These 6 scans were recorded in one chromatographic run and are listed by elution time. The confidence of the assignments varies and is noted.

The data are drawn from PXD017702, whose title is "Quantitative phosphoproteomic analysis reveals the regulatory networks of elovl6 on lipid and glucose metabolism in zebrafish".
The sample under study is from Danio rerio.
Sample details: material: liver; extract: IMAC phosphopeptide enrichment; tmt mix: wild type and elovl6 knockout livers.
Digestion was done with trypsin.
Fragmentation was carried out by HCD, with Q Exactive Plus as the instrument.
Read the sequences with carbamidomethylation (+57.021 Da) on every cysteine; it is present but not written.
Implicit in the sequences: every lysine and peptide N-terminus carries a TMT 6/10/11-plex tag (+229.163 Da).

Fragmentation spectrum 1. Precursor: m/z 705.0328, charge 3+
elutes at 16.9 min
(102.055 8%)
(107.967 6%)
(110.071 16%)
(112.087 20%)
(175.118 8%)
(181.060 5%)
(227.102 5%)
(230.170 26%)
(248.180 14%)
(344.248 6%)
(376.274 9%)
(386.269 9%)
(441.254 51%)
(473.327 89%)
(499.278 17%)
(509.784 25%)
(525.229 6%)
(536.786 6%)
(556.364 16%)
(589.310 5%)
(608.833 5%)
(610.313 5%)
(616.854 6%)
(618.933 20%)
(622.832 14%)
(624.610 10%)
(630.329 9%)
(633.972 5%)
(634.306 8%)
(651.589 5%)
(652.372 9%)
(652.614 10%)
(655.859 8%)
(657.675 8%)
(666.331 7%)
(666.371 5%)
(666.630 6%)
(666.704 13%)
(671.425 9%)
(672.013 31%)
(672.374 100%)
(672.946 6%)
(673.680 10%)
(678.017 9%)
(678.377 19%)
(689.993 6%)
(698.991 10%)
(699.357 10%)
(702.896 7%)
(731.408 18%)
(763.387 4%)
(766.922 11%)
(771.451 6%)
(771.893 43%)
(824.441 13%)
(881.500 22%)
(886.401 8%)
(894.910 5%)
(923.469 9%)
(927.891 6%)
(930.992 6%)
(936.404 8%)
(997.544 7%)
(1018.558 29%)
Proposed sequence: RPVPSDHPESQT(ph)PK (99%)
Monoisotopic mass: 2112.0771 Da; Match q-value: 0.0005; Species: Danio rerio
Fragment matches: 376.274 -> y1; 473.327 -> y2; 386.269 -> b1; 881.500 -> b6; 441.254 -> b6^2; 1018.558 -> b7; 509.784 -> b7^2; 622.832 -> b9^2; 556.364 -> y3-H3PO4; 771.451 -> y5-H3PO4; 997.544 -> y7-H3PO4; 499.278 -> y7-H3PO4^2; 771.893 -> b12-H3PO4^2; 672.374 -> p-H3PO4^3; 699.357 -> p-NH3^3; 227.102 -> internal PE; 102.055 -> Imm-E; 110.071 -> Imm-H; 112.087 -> Imm-R-NH3; 230.170 -> whole tag

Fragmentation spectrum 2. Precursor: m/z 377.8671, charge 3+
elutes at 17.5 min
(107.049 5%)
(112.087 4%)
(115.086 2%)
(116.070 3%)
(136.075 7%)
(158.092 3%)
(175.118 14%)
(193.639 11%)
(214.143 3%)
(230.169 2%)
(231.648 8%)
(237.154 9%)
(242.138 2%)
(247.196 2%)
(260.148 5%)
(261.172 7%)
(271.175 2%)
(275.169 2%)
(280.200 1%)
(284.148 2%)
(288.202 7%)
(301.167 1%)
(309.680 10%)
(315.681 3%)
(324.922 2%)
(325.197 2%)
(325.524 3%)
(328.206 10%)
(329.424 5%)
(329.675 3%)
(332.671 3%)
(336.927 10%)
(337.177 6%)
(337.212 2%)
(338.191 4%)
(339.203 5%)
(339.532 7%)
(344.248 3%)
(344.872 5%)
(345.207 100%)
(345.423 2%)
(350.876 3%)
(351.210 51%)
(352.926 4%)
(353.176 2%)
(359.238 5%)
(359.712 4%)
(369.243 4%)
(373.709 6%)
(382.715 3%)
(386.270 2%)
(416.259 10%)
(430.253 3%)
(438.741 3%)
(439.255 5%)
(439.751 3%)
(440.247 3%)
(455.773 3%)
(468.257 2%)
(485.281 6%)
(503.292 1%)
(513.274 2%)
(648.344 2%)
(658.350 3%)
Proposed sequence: RYS(ph)GALR (99%)
Monoisotopic mass: 1130.5800 Da; Species: Danio rerio
Fragment matches: 175.118 -> y1; 288.202 -> y2; 359.238 -> y3; 416.259 -> y4; 386.270 -> b1; 193.639 -> b1^2; 275.169 -> b2^2; 158.092 -> y1-NH3; 271.175 -> y2-NH3; 485.281 -> y5-H3PO4; 648.344 -> y6-H3PO4; 309.680 -> b3-H3PO4^2; 338.191 -> b4-H3PO4^2; 373.709 -> b5-H3PO4^2; 430.253 -> b6-H3PO4^2; 345.207 -> p-H3PO4^3; 112.087 -> Imm-R-NH3; 136.075 -> Imm-Y; 230.169 -> whole tag

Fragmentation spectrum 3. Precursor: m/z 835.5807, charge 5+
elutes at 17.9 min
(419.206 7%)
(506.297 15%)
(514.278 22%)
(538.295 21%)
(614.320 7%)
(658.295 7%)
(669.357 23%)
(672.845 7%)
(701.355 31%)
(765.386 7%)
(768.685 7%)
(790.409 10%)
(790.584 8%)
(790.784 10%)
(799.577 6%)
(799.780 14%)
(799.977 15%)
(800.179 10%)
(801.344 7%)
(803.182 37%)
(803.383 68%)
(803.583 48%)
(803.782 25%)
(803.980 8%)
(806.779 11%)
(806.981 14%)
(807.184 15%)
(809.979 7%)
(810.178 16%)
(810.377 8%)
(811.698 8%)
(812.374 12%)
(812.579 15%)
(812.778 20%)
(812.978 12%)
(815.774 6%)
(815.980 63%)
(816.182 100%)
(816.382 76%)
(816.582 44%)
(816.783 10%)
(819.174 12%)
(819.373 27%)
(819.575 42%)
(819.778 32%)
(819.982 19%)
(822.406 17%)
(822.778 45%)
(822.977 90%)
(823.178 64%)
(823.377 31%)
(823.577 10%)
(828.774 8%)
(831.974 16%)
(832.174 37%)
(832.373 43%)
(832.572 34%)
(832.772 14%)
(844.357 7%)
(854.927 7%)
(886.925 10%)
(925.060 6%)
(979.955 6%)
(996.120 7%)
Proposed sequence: RPPYTNS(ph)QRGEM(ox)TEGGEGEENQGGPDQGNKPM(ox)R (50%); RPPYT(ph)NSQRGEM(ox)TEGGEGEENQGGPDQGNKPM(ox)R (25%); RPPYTNSQRGEM(ox)T(ph)EGGEGEENQGGPDQGNKPM(ox)R (5%); RPPY(ph)TNSQRGEM(ox)TEGGEGEENQGGPDQGNKPM(ox)R (5%)
Species: Danio rerio
Fragment matches, taking the likeliest candidate: 419.206 -> y3; 538.295 -> y7^2; 672.845 -> y10^2; 701.355 -> y11^2; 765.386 -> y12^2; 822.406 -> y13^2; 886.925 -> y14^2; 979.955 -> y16^2; 658.295 -> b14^3; 801.344 -> b19^3; 844.357 -> b20^3; 925.060 -> b22^3; 506.297 -> y7-CH4SO^2; 669.357 -> y11-CH4SO^2; 790.409 -> y13-CH4SO^2; 854.927 -> y14-CH4SO^2; 514.278 -> b7-H3PO4^2; 815.980 -> p-H3PO4^5; 822.778 -> p-CH4SO^5; 831.974 -> p-H2O^5; 832.174 -> p-NH3^5; 816.182 -> p-H3PO4^5 M+1; 816.382 -> p-H3PO4^5 M+2; 816.582 -> p-H3PO4^5 M+3; 822.977 -> p-CH4SO^5 M+1; 823.178 -> p-CH4SO^5 M+2; 823.377 -> p-CH4SO^5 M+3; 832.373 -> p-NH3^5 M+1; 832.572 -> p-NH3^5 M+2; 832.772 -> p-NH3^5 M+3

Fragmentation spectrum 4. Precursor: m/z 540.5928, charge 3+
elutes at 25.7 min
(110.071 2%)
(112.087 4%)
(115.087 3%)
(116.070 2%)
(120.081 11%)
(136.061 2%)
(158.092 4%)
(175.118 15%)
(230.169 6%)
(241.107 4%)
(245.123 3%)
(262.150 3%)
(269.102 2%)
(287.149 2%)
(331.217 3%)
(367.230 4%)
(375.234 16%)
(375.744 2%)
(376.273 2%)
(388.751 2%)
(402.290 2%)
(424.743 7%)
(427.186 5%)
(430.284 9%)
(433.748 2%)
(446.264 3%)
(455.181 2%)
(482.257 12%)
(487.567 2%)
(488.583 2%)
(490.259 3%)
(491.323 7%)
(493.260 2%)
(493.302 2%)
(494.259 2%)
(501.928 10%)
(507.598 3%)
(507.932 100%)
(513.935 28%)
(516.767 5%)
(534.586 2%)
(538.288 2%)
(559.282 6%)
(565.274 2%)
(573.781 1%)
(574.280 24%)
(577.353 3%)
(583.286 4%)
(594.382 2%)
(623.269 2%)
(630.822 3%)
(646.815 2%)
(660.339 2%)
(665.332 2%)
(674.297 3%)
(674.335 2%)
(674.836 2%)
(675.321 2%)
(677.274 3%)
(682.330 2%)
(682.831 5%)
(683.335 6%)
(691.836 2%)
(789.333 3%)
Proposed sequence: TVFRDDS(ph)DLSR (99%)
Monoisotopic mass: 1618.7555 Da; Species: Danio rerio
Fragment matches: 175.118 -> y1; 262.150 -> y2; 375.234 -> y3; 490.259 -> y4; 331.217 -> b1; 430.284 -> b2; 577.353 -> b3; 367.230 -> b4^2; 424.743 -> b5^2; 482.257 -> b6^2; 623.269 -> b8^2; 158.092 -> y1-NH3; 245.123 -> y2-NH3; 559.282 -> y5-H3PO4; 789.333 -> y7-H3PO4; 516.767 -> b7-H3PO4^2; 574.280 -> b8-H3PO4^2; 630.822 -> b9-H3PO4^2; 674.335 -> b10-H3PO4^2; 402.290 -> a2; 507.932 -> p-H3PO4^3; 534.586 -> p-H2O^3; 112.087 -> Imm-R-NH3; 120.081 -> Imm-F; 230.169 -> whole tag; 674.836 -> b10-H3PO4^2 M+1

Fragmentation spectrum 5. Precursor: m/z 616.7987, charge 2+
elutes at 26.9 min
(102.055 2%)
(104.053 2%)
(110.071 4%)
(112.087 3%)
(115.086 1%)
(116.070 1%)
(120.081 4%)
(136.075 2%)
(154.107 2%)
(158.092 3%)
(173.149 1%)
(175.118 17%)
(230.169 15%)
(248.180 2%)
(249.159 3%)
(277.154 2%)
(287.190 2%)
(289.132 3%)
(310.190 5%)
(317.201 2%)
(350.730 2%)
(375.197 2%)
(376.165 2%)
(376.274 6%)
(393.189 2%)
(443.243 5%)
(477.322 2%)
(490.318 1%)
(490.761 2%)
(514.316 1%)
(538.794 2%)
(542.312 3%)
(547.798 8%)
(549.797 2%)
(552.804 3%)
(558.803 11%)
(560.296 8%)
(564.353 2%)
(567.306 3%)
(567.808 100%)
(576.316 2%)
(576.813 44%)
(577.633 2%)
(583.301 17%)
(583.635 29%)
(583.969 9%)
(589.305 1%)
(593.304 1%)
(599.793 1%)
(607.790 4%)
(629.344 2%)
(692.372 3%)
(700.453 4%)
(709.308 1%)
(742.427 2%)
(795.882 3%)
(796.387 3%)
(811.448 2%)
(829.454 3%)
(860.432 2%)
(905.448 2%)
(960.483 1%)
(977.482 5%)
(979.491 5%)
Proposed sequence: SGS(ph)VSLSMR (95%)
Monoisotopic mass: 1231.5835 Da; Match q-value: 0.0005; Species: Danio rerio
Fragment matches: 175.118 -> y1; 393.189 -> y3; 593.304 -> y5; 692.372 -> y6; 317.201 -> b1; 158.092 -> y1-NH3; 289.132 -> y2-NH3; 376.165 -> y3-NH3; 443.243 -> b3-H3PO4; 542.312 -> b4-H3PO4; 629.344 -> b5-H3PO4; 709.308 -> b5-H2O; 742.427 -> b6-H3PO4; 829.454 -> b7-H3PO4; 567.808 -> p-H3PO4^2; 607.790 -> p-H2O^2; 104.053 -> Imm-M; 112.087 -> Imm-R-NH3; 230.169 -> whole tag

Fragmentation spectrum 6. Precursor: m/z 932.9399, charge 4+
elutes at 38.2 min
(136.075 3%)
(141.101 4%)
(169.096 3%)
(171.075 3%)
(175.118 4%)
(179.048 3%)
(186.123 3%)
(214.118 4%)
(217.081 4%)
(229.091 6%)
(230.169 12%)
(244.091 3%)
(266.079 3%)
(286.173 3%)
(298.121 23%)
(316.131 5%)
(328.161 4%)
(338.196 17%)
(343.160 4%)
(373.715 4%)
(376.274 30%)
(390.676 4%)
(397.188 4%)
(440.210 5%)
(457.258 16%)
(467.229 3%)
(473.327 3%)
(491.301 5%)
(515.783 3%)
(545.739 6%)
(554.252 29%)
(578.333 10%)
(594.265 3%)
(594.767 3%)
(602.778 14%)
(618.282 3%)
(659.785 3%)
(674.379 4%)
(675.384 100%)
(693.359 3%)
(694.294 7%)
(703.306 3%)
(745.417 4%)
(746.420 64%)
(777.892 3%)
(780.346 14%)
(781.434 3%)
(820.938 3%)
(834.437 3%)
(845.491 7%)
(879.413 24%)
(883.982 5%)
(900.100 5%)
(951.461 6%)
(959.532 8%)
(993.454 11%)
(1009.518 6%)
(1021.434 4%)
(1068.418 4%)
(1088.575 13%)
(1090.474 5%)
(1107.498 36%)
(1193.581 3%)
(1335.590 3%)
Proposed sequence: ASS(ph)PQVNNPMSVTSADTDTTNNVENVAPSDK (75%); AS(ph)SPQVNNPMSVTSADTDTTNNVENVAPSDK (15%)
Species: Danio rerio
Fragment matches, taking the likeliest candidate: 376.274 -> y1; 491.301 -> y2; 578.333 -> y3; 675.384 -> y4; 338.196 -> y4^2; 746.420 -> y5; 373.715 -> y5^2; 845.491 -> y6; 959.532 -> y7; 1088.575 -> y8; 780.346 -> b5; 879.413 -> b6; 993.454 -> b7; 1107.498 -> b8; 1335.590 -> b10; 457.258 -> b3-H3PO4; 781.434 -> b6-H3PO4; 1009.518 -> b8-H3PO4; 1090.474 -> b8-NH3; 141.101 -> internal AP-CO; 169.096 -> internal AP; 186.123 -> internal VN-CO; 214.118 -> internal VN; 217.081 -> internal DT; 229.091 -> internal NN; 244.091 -> internal EN; 298.121 -> internal PMS-H2O; 316.131 -> internal PMS; 328.161 -> internal VNN; 343.160 -> internal NVE; 230.169 -> whole tag